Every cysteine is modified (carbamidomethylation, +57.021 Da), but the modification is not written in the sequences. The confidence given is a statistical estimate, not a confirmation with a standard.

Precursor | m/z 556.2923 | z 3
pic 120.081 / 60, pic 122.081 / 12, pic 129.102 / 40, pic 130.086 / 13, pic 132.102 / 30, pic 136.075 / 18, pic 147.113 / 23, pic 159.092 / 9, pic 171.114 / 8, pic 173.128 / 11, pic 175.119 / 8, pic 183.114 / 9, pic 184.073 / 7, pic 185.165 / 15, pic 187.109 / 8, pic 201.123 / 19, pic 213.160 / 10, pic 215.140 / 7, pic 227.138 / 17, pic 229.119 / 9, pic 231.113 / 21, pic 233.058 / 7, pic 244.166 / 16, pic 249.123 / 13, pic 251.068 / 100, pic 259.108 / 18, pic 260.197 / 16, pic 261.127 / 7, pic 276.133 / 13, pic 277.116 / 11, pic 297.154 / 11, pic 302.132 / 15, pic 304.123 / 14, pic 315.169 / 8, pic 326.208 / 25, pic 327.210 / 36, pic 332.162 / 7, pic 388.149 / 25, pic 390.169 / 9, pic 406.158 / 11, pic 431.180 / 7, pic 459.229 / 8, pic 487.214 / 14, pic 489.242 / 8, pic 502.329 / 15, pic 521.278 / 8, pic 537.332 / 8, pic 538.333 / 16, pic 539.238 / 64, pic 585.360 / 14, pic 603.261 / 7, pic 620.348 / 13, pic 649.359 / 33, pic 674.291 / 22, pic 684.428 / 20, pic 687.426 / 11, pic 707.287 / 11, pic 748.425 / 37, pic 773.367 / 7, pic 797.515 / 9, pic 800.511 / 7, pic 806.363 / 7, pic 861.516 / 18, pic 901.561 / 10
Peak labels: y1 (147.11), y2 (260.20), y4 (502.33), y5 (649.36), y6 (748.43), y7 (861.52), b2 (277.12), b3 (406.16), b6 (707.29), b7 (806.36), y1-18 (129.10), y1-17 (130.09), y5-64 (585.36), y6-64 (684.43), y7-64 (797.52), b2-18 (259.11), b3-18 (388.15), b4-18 (487.21), a2 (249.12), int. VSD (302.13), int. M[Oxidation]LE (390.17), int. EVSD (431.18), immonium F (120.08)
Possible peptides: {"EFEVSDVLVM[Oxidation]LEIK": "secure"}
Chemical formula: C75H123N15O25S; Monoisotopic mass: 1665.8535 Da; Explained intensity: 40%; Bonds covered: 9 of 13; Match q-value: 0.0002; Protein: Uncharacterized protein (pdam_00015222, A0A3M6TAZ4); Residues the ladder does not order: E1-F2, V4-D6, L11-E12

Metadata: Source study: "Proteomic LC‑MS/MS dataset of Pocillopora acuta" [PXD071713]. The biological source of the sample is Pocillopora acuta. The proteins were cleaved with trypsin. For these measurements the instrument was Q Exactive HF and fragmentation was done by HCD.